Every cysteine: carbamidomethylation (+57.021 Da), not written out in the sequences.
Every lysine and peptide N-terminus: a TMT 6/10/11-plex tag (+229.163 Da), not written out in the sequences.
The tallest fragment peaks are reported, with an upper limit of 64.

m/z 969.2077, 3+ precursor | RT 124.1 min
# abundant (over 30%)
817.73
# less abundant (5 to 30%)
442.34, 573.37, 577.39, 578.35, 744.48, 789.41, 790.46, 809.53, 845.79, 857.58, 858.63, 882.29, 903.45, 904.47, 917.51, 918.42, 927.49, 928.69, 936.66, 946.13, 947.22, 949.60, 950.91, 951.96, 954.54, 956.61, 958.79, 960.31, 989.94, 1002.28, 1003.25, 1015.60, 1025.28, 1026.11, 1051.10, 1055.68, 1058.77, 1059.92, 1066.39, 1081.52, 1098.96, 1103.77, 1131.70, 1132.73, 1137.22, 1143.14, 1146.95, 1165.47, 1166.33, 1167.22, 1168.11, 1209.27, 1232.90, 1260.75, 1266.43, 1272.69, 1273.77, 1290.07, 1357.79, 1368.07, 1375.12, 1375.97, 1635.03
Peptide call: VLMGNIASGAEPYIKNPDSNK (prob. 0.99)
Modifications: only the fixed ones
Elemental formula: C120[13C]12H216N29[15N]3O38S
Precursor error: +0.9 ppm
Intensity explained: 55%
Protein match: Dedicator of cytokinesis protein 10 (DOCK10, Q96BY6)
Protein's organism: Homo sapiens
Stretches of unproven order: V1-L2, G4-N5, P12-I14, P17-D18, S19-K21
What each peak is: 577.39: y3+ +SNK | 789.41: y5+ +PD | 903.45: y6+ +N | 1260.75: y7+ +K | 817.73: y10++ +PYI | 882.29: y11++ +E | 917.51: y12++ +A | 946.13: y13++ +G | 989.94: y14++ +S | 1025.28: y15++ +A | 1081.52: y16++ +I | 1167.22: y18++ +GN | 1232.90: y19++ +M | 442.34: b2+ +VL | 573.37: b3+ +M | 744.48: b5+ +GN | 857.58: b6+ +I | 928.69: b7+ +A | 1015.60: b8+ +S | 1272.69: b11+ +GAE | 1002.28: b15++ | 1165.47: b18++ +NPD | 1055.68: b9-NH3+ | 578.35: y3+ M+1 | 790.46: y5+ M+1 | 1273.77: b11+ M+1

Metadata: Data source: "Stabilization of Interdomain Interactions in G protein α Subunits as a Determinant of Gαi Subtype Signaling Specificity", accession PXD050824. Sample from Homo sapiens. The peptides result from digestion with trypsin. Fragmentation: CID; instrument: Orbitrap Fusion. The fragment scans are low resolution (about ±0.5 m/z).